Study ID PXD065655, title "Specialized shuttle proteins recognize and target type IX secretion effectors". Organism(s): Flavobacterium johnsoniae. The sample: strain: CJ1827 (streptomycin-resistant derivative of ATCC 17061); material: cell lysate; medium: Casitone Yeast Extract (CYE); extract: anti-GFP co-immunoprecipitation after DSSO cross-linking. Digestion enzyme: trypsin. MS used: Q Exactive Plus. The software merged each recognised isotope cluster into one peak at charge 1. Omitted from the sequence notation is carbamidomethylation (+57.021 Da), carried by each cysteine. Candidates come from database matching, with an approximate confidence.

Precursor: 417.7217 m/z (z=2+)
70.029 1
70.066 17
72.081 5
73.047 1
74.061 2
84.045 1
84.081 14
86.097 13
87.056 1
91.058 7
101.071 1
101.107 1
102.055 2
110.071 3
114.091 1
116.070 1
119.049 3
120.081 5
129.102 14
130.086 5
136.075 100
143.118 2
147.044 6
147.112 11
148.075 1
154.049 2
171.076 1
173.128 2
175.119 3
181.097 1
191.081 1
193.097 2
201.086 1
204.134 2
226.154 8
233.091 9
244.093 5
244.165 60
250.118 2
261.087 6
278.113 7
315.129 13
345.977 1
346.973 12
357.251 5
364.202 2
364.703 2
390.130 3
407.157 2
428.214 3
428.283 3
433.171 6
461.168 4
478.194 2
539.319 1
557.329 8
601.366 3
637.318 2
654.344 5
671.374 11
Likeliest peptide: YNEAIPK (0.99)
Chemical formula: C38H59N9O12
Matched intensity: 78%
Bonds covered: 6 of 6
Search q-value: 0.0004
Peak assignments: [(147.112, "y1"), (244.165, "y2"), (357.251, "y3"), (428.283, "y4"), (557.329, "y5"), (671.374, "y6"), (278.113, "b2"), (407.157, "b3"), (478.194, "b4"), (129.102, "y1-H2O"), (130.086, "y1-NH3"), (226.154, "y2-H2O"), (539.319, "y5-H2O"), (654.344, "y6-NH3"), (261.087, "b2-NH3"), (390.130, "b3-NH3"), (461.168, "b4-NH3"), (250.118, "a2"), (201.086, "internal EA"), (244.093, "internal NE"), (315.129, "internal NEA"), (428.214, "internal NEAI"), (70.066, "imm. P"), (84.045, "imm. E-H2O"), (84.081, "imm. K-NH3"), (86.097, "imm. L/I"), (87.056, "imm. N"), (101.107, "imm. K"), (102.055, "imm. E"), (136.075, "imm. Y")]